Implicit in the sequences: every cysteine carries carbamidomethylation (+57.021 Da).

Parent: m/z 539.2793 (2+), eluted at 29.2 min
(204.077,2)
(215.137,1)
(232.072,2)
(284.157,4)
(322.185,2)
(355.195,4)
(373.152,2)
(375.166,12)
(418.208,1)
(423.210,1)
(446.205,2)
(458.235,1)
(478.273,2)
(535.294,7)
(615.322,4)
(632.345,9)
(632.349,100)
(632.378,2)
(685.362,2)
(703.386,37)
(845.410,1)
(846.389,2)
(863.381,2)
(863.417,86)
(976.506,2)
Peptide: TICAPGGVFR
ID confidence: 0.99
Elemental formula: C47H76N14O13S
Calculated mass: 1076.5437 Da
Taxon: Caulobacter vibrioides
Termini: one end was not made by the enzyme
Order taken from the database: G7-V8, F9-R10
Peaks accounted for:
ion	m/z
b2	215.137
CA internal	232.072
y2	322.185
b3	375.166
a4	418.208
b4	446.205
PGGVF internal	458.235
y4	478.273
y5	535.294
y6-NH3	615.322
y6	632.349
y7	703.386
y8-NH3	846.389
y8	863.417
y9	976.506

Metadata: Sample from Caulobacter vibrioides NA1000. Conditions of this sample: strain: NA1000; medium: PYE. Proteins were cut into peptides with trypsin. Data acquired on timsTOF Pro.